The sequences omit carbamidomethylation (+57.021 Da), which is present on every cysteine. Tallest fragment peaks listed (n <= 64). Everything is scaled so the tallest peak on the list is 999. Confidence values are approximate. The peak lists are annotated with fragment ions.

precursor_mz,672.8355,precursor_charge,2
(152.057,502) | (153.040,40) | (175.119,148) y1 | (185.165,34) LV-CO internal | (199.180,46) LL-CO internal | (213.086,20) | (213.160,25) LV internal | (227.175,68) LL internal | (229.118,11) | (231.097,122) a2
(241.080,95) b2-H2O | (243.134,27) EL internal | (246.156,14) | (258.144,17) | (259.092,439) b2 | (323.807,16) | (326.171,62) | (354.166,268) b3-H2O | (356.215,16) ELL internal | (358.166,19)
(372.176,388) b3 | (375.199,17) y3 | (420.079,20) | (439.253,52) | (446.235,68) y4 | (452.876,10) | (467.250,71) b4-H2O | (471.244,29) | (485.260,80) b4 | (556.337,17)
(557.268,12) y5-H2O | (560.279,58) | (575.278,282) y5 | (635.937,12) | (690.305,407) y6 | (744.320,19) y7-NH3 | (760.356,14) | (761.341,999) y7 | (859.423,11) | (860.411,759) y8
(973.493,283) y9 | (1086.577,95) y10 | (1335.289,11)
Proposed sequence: EELLVAN[Deamidated]EAAER (0.99)
PTMs: deamidation on N7
Monoisotopic mass: 1343.6569 Da
Intensity explained: 84%
From protein: Myosin-4 (unc-54, P02566)
Position in protein: 1695-1706
Neutral mass: 1343.656 Da
Residues whose order the peaks leave open: A10-E11

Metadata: The sample originates from Caenorhabditis elegans. The sample: material: whole worm lysate, RNA bait pulldown; time: gravid adult; medium: NGM plates with E. coli HB101. The digesting enzyme was trypsin. Note that the instrument was Q Exactive. Multiply charged fragments may be listed at their singly charged m/z, since the data were charge-deconvoluted.